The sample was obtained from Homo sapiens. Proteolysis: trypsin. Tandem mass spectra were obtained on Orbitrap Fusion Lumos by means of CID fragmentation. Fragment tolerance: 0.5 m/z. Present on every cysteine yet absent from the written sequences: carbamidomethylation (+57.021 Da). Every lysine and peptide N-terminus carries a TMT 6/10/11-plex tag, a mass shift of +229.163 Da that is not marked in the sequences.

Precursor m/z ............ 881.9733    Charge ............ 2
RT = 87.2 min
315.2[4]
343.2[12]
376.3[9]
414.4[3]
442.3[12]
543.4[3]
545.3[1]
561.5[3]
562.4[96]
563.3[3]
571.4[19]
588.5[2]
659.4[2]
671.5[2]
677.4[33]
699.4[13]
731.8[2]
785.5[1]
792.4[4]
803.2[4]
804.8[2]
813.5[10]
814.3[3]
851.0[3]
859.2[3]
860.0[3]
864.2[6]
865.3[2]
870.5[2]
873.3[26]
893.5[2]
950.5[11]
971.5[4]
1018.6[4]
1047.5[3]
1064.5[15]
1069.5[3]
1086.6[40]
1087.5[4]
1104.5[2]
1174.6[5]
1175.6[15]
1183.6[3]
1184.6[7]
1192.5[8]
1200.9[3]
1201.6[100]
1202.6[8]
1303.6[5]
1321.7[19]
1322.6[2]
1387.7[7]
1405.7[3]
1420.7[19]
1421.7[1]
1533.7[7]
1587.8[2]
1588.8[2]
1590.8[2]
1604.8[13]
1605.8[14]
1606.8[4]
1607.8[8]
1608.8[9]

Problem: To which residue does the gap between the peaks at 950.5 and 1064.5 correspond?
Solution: The two peaks differ by 114.0; this matches asparagine (N), residue mass 114.0.

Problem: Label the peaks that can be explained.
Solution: y1 +K (376.3) | y2 +W (562.4) | y3 +D (677.4) | y4 +D (792.4) | y5 +T (893.5) | y6 +G (950.5) | y7 +N (1064.5) | y8 +Q (1192.5) | y9 +E (1321.7) | y10 +V (1420.7) | b1 +L (343.2) | b2 +V (442.3) | b3 +E (571.4) | b4 +Q (699.4) | b5 +N (813.5) | b6 +G (870.5) | b7 +T (971.5) | b8 +D (1086.6) | b9 +D (1201.6) | b10 +W (1387.7) | y2-NH3 (545.3) | y3-H2O (659.4) | y7-NH3 (1047.5) | y8-H2O (1174.6) | y8-NH3 (1175.6) | y9-H2O (1303.6) | b8-NH3 (1069.5) | b9-H2O (1183.6) | b9-NH3 (1184.6) | a1 (315.2) | a2 (414.4) | a3 (543.4) | a4 (671.5) | precursor-H2O²⁺ (873.3) | y2 iso1 (563.3) | b5 iso1 (814.3) | b8 iso1 (1087.5) | b9 iso1 (1202.6) | y9 iso1 (1322.6) | y10 iso1 (1421.7)

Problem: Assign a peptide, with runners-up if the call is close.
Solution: LVEQNGTDDWK [99%]

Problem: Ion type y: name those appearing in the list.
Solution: y1, y2, y3, y4, y5, y6, y7, y8, y9 and y10.

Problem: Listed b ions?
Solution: b1, b2, b3, b4, b5, b6, b7, b8, b9 and b10.